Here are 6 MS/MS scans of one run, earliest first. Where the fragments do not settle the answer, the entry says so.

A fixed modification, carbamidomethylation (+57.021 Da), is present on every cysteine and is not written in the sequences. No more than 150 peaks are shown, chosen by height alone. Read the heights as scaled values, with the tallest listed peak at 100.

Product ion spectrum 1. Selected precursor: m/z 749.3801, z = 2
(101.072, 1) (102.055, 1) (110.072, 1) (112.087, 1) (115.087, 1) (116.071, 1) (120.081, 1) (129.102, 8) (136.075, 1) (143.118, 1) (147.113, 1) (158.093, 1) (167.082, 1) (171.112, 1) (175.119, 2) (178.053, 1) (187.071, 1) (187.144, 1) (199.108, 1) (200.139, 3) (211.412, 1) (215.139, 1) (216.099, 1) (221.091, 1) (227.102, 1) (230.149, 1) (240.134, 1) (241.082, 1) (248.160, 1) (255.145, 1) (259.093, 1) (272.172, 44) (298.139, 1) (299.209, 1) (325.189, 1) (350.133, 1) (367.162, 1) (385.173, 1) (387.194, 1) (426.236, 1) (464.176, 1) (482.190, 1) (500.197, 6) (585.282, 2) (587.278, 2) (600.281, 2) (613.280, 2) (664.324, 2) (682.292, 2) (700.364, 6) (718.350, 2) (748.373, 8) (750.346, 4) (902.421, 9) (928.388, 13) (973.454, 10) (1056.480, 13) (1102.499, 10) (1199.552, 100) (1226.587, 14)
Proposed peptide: VAKPEASDIAEDPR
Assignment confidence: very strong
Not ruled out: n/a
Mods: none; Error: -1.0 ppm; Cleavages seen: 10 of 13; Order taken from the database: V1-A2, S7-D8, A10-E11
Ion assignments:
| m/z | ion |
|---|---|
| 175.119 | y1 +R |
| 272.172 | y2 +P |
| 387.194 | y3 +D |
| 587.278 | y5 +AE |
| 700.364 | y6 +I |
| 902.421 | y8 +SD |
| 973.454 | y9 +A |
| 1102.499 | y10 +E |
| 1199.552 | y11 +P |
| 600.281 | y11++ |
| 664.324 | y12++ +K |
| 171.112 | b2 +VA |
| 299.209 | b3 +K |
| 1226.587 | b12 |
| 158.093 | y1-NH3 |
| 255.145 | y2-NH3 |
| 143.118 | a2 |
| 199.108 | int(PE-CO) |
| 200.139 | int(AK) |
| 227.102 | int(PE) |
| 298.139 | int(PEA) |
| 385.173 | int(PEAS) |
| 426.236 | int(AKPE) |
| 500.197 | int(PEASD) |
| 613.280 | int(PEASDI) |
| 102.055 | imm(E) |
| 112.087 | imm(R-NH3) |

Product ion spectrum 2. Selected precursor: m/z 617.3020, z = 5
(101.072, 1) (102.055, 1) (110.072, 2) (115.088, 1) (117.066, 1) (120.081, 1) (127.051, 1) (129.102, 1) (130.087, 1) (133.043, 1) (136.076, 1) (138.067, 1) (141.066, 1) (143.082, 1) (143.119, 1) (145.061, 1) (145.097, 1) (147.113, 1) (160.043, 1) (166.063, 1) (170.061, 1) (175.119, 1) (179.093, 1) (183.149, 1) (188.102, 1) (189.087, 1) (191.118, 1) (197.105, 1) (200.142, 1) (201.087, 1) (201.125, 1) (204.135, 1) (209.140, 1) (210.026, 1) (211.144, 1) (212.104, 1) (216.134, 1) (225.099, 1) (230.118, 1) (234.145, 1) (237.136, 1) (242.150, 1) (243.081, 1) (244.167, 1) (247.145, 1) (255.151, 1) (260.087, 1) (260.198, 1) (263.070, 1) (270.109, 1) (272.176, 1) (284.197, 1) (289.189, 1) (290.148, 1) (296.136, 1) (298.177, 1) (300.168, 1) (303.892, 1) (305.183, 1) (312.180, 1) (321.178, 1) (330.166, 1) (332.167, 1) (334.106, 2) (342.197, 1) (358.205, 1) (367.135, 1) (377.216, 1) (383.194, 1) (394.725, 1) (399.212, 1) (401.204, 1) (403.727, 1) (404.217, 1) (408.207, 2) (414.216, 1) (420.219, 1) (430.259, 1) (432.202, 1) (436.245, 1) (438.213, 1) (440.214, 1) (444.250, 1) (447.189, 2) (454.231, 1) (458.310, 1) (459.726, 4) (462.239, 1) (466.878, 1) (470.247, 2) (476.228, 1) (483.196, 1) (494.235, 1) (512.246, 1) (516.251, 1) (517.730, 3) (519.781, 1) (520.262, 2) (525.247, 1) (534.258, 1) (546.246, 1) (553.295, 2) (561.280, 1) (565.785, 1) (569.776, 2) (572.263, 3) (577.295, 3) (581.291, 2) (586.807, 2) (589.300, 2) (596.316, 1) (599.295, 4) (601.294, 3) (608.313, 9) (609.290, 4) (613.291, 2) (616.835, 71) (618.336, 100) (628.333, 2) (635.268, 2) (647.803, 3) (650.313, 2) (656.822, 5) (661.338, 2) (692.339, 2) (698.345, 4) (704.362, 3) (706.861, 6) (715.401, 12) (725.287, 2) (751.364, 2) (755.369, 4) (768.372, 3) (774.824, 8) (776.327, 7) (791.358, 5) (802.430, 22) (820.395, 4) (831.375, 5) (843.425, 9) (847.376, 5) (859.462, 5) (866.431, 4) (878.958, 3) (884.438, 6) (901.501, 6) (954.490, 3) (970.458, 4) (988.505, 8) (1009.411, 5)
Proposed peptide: SGDPLSHGHVDSHASSVVSTSHVSPPLSSSK
Assignment confidence: strong
Not ruled out: n/a
Mods: none; Error: -0.5 ppm; Cleavages seen: 12 of 30; Order taken from the database: S1-G2, P4-V10, D11-H13, A14-S21, P25-L27
Ion assignments:
| m/z | ion |
|---|---|
| 147.113 | y1 +K |
| 234.145 | y2 +S |
| 321.178 | y3 +S |
| 408.207 | y4 +S |
| 715.401 | y7 +PPL |
| 358.205 | y7++ |
| 802.430 | y8 +S |
| 901.501 | y9 +V |
| 519.781 | y10++ +H |
| 878.958 | y18++ |
| 145.061 | b2 +SG |
| 260.087 | b3 +D |
| 494.235 | b10++ |
| 129.102 | y1-H2O |
| 130.087 | y1-NH3 |
| 216.134 | y2-H2O |
| 127.051 | b2-H2O |
| 970.458 | b20-H2O++ |
| 117.066 | a2 |
| 270.109 | int(GDP) |
| 296.136 | int(SHA) |
| 298.177 | int(PLS) |
| 383.194 | int(GDPL) |
| 110.072 | imm(H) |

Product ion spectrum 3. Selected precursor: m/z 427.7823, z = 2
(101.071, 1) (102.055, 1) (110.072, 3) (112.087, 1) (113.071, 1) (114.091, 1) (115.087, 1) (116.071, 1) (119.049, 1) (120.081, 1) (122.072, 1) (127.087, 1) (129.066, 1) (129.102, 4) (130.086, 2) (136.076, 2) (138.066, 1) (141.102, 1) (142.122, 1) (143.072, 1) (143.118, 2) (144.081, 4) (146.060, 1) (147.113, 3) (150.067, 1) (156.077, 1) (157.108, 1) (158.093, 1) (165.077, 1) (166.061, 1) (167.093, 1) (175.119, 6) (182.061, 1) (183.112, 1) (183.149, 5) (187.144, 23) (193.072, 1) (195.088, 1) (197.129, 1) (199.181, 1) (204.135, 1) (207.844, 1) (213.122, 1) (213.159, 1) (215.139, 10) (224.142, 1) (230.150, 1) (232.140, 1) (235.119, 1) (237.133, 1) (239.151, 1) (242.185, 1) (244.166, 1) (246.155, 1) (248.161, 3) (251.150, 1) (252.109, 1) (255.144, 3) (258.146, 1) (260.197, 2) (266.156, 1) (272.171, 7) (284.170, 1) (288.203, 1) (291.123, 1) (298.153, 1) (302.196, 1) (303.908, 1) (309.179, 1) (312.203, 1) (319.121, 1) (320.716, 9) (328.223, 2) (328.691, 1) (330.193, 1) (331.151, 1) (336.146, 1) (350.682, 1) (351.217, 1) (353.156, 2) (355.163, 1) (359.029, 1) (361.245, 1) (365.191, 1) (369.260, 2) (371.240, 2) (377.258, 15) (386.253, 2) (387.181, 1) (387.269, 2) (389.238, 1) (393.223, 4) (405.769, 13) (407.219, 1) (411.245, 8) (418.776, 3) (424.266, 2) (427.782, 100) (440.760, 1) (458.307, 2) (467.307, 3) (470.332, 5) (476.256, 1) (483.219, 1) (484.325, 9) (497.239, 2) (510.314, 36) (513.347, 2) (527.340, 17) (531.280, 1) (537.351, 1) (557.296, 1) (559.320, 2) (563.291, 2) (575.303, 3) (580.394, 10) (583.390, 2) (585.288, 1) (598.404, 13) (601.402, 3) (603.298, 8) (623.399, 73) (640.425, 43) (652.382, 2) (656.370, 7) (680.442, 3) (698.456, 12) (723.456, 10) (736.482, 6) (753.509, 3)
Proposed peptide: TLVRIPR
Assignment confidence: moderate
Not ruled out: n/a
Ion assignments:
| m/z | ion |
|---|---|
| 175.119 | y1 +R |
| 272.171 | y2 +P |
| 640.425 | y5 +VRI |
| 320.716 | y5++ |
| 753.509 | y6 +L |
| 377.258 | y6++ |
| 215.139 | b2 +TL |
| 583.390 | b5 +VRI |
| 680.442 | b6 +P |
| 157.108 | y1-H2O |
| 158.093 | y1-NH3 |
| 255.144 | y2-NH3 |
| 623.399 | y5-NH3 |
| 312.203 | y5-NH3++ |
| 736.482 | y6-NH3 |
| 197.129 | b2-H2O |
| 187.144 | a2 |
| 418.776 | p-H2O++ |
| 427.782 | p++ |
| 213.159 | int(LV) |
| 369.260 | int(LVR) |
| 112.087 | imm(R-NH3) |

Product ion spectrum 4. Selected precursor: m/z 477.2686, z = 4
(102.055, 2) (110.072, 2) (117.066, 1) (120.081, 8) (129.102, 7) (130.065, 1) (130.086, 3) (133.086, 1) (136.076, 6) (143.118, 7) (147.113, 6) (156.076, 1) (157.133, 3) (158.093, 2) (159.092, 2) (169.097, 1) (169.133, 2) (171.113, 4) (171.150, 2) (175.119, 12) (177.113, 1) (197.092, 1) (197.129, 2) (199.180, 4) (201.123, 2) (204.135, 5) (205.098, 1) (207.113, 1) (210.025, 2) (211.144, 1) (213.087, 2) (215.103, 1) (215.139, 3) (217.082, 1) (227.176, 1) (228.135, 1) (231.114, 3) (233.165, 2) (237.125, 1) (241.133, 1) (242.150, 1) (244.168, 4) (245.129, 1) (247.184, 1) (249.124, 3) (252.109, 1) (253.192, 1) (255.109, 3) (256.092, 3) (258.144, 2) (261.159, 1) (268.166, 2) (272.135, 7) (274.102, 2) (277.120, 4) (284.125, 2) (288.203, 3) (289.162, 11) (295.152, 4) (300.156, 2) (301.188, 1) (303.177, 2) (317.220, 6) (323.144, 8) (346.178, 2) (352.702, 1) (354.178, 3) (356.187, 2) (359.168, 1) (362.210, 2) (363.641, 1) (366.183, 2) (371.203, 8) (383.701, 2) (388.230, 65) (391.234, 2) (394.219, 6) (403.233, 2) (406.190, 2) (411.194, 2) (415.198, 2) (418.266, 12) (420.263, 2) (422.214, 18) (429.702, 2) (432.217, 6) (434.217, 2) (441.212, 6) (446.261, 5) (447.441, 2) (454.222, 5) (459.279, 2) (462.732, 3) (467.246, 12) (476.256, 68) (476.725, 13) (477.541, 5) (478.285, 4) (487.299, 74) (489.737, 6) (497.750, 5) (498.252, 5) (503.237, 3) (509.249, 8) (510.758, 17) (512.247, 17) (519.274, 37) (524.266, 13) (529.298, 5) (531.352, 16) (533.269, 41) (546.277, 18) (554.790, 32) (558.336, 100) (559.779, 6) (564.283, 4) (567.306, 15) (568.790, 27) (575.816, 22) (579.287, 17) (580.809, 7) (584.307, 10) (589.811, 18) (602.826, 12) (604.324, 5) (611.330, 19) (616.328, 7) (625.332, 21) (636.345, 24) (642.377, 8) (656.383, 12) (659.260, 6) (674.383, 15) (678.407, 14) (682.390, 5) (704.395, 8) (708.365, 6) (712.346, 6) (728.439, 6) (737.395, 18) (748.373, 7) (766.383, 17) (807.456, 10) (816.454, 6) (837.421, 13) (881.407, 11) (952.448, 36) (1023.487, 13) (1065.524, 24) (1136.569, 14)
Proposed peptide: AGGHVSKEDALLAVAVVNR
Assignment confidence: very strong
Not ruled out: n/a
Mods: none; Error: +1.1 ppm; Cleavages seen: 14 of 18; Order taken from the database: A1-H4, K7-E8
Ion assignments:
| m/z | ion |
|---|---|
| 175.119 | y1 +R |
| 289.162 | y2 +N |
| 388.230 | y3 +V |
| 487.299 | y4 +V |
| 558.336 | y5 +A |
| 728.439 | y7 +AV |
| 323.144 | b4 |
| 422.214 | b5 +V |
| 509.249 | b6 +S |
| 766.383 | b8 +KE |
| 881.407 | b9 +D |
| 441.212 | b9++ |
| 952.448 | b10 +A |
| 1065.524 | b11 +L |
| 533.269 | b11++ |
| 589.811 | b12++ +L |
| 625.332 | b13++ +A |
| 272.135 | y2-NH3 |
| 371.203 | y3-NH3 |
| 748.373 | b8-H2O |
| 524.266 | b11-H2O++ |
| 580.809 | b12-H2O++ |
| 616.328 | b13-H2O++ |
| 158.093 | a3 |
| 295.152 | a4 |
| 394.219 | a5 |
| 143.118 | int(AV-CO) |
| 171.113 | int(AV) |
| 199.180 | int(LL-CO) |
| 227.176 | int(LL) |
| 242.150 | int(AVA) |
| 252.109 | int(GGH) |
| 258.144 | int(KE) |
| 300.156 | int(DAL) |
| 102.055 | imm(E) |
| 110.072 | imm(H) |

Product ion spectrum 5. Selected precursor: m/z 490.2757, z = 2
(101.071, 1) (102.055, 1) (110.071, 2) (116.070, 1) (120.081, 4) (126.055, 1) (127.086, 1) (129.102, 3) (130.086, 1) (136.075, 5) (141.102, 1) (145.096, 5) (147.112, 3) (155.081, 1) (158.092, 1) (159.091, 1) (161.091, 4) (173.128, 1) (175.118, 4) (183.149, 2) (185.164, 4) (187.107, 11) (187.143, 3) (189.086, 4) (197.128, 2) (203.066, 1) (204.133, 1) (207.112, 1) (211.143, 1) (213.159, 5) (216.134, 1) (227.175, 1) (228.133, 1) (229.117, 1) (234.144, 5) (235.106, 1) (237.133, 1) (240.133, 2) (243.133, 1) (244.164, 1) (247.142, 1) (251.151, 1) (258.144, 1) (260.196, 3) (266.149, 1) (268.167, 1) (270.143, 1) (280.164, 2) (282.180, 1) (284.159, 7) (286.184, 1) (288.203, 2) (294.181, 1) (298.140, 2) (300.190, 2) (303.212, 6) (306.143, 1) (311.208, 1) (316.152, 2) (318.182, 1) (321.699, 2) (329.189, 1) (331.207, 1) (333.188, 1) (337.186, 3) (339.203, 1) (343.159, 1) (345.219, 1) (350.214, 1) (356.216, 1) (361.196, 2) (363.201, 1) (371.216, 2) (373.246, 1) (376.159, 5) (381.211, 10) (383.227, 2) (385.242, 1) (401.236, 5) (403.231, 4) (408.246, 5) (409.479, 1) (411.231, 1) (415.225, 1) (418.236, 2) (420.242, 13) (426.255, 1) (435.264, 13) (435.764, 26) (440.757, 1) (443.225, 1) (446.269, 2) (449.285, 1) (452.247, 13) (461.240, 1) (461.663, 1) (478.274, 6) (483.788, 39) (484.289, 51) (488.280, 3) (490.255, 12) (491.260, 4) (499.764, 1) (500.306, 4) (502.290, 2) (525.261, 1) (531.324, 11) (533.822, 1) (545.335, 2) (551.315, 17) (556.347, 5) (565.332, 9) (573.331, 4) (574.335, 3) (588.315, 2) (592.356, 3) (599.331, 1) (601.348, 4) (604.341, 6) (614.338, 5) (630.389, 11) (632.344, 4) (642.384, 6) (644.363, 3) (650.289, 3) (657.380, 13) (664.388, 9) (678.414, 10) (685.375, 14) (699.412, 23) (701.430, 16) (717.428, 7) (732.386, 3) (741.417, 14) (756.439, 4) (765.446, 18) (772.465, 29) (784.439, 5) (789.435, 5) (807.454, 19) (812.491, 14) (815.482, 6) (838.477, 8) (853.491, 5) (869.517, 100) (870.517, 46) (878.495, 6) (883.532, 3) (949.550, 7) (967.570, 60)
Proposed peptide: TAELLAFSK
Assignment confidence: strong
Not ruled out: n/a
Mods: none; Error: -1.8 ppm; Cleavages seen: 8 of 8; Order taken from the database: none
Ion assignments:
| m/z | ion |
|---|---|
| 147.112 | y1 +K |
| 234.144 | y2 +S |
| 381.211 | y3 +F |
| 452.247 | y4 +A |
| 565.332 | y5 +L |
| 678.414 | y6 +L |
| 807.454 | y7 +E |
| 878.495 | y8 +A |
| 599.331 | b6 |
| 129.102 | y1-H2O |
| 130.086 | y1-NH3 |
| 216.134 | y2-H2O |
| 363.201 | y3-H2O |
| 155.081 | b2-H2O |
| 145.096 | a2 |
| 102.055 | imm(E) |
| 120.081 | imm(F) |

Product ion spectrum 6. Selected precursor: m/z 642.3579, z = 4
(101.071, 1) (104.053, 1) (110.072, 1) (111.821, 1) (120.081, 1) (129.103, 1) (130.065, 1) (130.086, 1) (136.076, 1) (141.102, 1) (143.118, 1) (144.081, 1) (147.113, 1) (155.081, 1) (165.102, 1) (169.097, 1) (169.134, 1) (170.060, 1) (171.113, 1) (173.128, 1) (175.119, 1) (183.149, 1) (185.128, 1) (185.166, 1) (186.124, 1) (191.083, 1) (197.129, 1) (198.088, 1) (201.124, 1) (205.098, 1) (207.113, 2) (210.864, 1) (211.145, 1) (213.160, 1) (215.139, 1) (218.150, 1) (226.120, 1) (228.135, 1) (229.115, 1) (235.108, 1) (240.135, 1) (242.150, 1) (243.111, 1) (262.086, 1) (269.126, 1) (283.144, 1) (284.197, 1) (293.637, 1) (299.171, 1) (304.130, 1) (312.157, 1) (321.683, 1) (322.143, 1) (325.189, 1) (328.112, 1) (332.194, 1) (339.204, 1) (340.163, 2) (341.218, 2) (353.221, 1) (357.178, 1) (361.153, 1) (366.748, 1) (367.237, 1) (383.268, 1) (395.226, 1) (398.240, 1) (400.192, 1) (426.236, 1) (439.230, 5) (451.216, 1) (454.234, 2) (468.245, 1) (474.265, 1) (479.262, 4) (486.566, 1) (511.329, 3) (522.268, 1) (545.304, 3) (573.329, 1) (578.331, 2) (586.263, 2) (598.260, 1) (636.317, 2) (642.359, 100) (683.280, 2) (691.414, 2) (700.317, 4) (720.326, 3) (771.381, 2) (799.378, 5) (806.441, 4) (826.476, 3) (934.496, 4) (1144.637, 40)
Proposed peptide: LVQIGIPGGGAVM[Oxidation]NVPLQDLVFGQK
Assignment confidence: strong
Not ruled out: n/a
Mods: oxidation on M13; Error: +1.4 ppm; Cleavages seen: 11 of 24; Order taken from the database: L1-V2, I4-G5, I6-V15, P16-L17, G23-Q24
Ion assignments:
| m/z | ion |
|---|---|
| 147.113 | y1 +K |
| 332.194 | y3 +GQ |
| 479.262 | y4 +F |
| 240.135 | y4++ |
| 578.331 | y5 +V |
| 691.414 | y6 +L |
| 806.441 | y7 +D |
| 934.496 | y8 +Q |
| 1144.637 | y10 +PL |
| 213.160 | b2 +LV |
| 341.218 | b3 +Q |
| 511.329 | b5 +IG |
| 129.103 | y1-H2O |
| 130.086 | y1-NH3 |
| 185.166 | a2 |
| 642.359 | p++++ |
| 143.118 | int(IG-CO) |
| 155.081 | int(PG) |
| 169.134 | int(VP-CO) |
| 171.113 | int(IG) |
| 183.149 | int(IP-CO) |
| 197.129 | int(VP) |
| 205.098 | int(FG) |
| 211.145 | int(IP) |
| 228.135 | int(VQ) |
| 242.150 | int(QI) |
| 243.111 | int(GGGA) |
| 262.086 | int(M[Oxidation]N) |
| 269.126 | int(PGGG) |
| 284.197 | int(IGI) |
| 299.171 | int(QIG) |
| 325.189 | int(GIPG) |
| 339.204 | int(PLQ) |
| 340.163 | int(PGGGA) |
| 357.178 | int(LQD) |
| 361.153 | int(VM[Oxidation]N) |
| 398.240 | int(VQIG) |
| 439.230 | int(PGGGAV) |
| 454.234 | int(PLQD) |
| 101.071 | imm(Q) |
| 104.053 | imm(M) |
| 120.081 | imm(F) |

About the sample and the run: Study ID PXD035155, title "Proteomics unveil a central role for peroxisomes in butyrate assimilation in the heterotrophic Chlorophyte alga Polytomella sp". Sample from Polytomella sp. SAG 198.80. Sample details: strain: SAG 198.80; material: cells; medium: HBP medium with butyrate (1 gC/L); time: exponential growth phase. The protease here was trypsin. Mass spectrometer: Q Exactive HF.